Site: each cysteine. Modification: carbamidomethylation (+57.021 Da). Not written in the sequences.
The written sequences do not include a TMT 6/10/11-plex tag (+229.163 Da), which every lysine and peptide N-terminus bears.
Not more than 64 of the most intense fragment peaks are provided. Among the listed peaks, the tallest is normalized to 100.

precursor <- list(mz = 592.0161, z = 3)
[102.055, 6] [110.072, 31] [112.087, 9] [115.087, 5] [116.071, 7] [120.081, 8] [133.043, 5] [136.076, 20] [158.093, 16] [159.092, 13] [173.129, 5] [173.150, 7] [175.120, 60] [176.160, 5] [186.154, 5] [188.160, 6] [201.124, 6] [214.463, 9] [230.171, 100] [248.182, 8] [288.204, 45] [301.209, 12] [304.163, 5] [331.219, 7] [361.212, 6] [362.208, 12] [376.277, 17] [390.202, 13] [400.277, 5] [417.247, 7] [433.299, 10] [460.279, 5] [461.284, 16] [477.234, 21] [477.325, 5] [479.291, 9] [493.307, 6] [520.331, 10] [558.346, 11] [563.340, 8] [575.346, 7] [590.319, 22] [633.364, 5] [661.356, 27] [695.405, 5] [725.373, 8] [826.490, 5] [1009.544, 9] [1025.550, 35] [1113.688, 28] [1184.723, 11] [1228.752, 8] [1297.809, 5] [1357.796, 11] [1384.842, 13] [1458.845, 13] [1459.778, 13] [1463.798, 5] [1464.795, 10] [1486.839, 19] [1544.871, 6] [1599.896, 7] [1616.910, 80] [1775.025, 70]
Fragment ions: 102.055 (imm(E)); 112.087 (imm(R-NH3)); 133.043 (imm(C(cam))); 158.093 (y1-NH3); 175.120 (y1); 230.171 (whole tag); 288.204 (y2); 362.208 (a1); 390.202 (b1); 417.247 (y3); 477.234 (b2); 590.319 (b3); 633.364 (a4); 661.356 (b4); 826.490 (PLKEE internal); 1113.688 (y7); 1184.723 (y8); 1228.752 (b7); 1297.809 (y9); 1357.796 (b8); 1384.842 (y10); 1458.845 (a9); 1486.839 (b9)
Candidate sequences: {"CSLAPLKEELR": 0.99}
Mods: only the fixed ones; Formula: C72[13C]8H138N18[15N]2O22S; Matched intensity: 47%; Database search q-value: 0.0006; Protein's organism: Homo sapiens; Neutral mass: 1773.026 Da; Residues whose order the peaks leave open: P5-K7

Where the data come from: The sample was prepared from Homo sapiens. Experimental condition: strain: iPSC line with NKX2-1 GFP and SFTPC tdTomato reporters; material: iPSC-derived alveolar epithelial type 2 cells; genotype: doxycycline-inducible KRAS G12D in AAVS1; extract: whole proteome; tmt mix: doxycycline vs vehicle. Digest: trypsin. Data were collected on Q Exactive HF-X. Peaks come from MaxQuant's processed lists, in which most multiply charged fragments are given as 1+.